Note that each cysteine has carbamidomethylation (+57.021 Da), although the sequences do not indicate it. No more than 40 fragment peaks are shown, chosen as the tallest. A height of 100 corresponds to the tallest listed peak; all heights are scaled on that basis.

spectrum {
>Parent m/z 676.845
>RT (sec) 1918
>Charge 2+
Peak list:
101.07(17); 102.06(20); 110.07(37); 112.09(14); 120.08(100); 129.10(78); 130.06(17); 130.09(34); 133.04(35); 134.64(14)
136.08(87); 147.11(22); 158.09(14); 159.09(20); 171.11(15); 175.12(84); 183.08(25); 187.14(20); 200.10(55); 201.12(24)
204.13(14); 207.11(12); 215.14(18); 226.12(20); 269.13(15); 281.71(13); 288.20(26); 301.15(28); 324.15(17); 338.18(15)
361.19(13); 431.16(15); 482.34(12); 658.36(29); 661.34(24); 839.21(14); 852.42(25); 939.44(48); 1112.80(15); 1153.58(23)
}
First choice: AQTLSSSFEVQR, 0.90
Formula: C57H93N17O21 | Calculated monoisotopic mass: 1351.6732 Da | Share of listed intensity explained: 42% | Backbone bonds with an ion: 5 of 11 | Protein match: Spectrin alpha chain (RRG08_019058, A0AAE1A5N0) | Location: 1182-1193 | Taxon: Elysia crispata | Observed mass: 1351.675 Da | Order not fixed by the main ion series: A1-Q2, S6-Q11
Fragment ions: {"y(1)": 175.12, "y(7)": 852.42, "y(8)": 939.44, "y(10)": 1153.58, "b(2)": 200.10, "b(3)": 301.15, "y(1)-NH3": 158.09, "y(5)-NH3": 661.34, "b(2)-NH3": 183.08, "imm Q": 101.07, "imm E": 102.06, "imm R-NH3": 112.09, "imm F": 120.08}

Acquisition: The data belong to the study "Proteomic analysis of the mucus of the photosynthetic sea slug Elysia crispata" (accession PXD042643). In terms of species, the sample is from Elysia crispata. Experimental condition: material: mucus; time: adult. Digest: trypsin. Spectra from Q Exactive, fragmentation method HCD.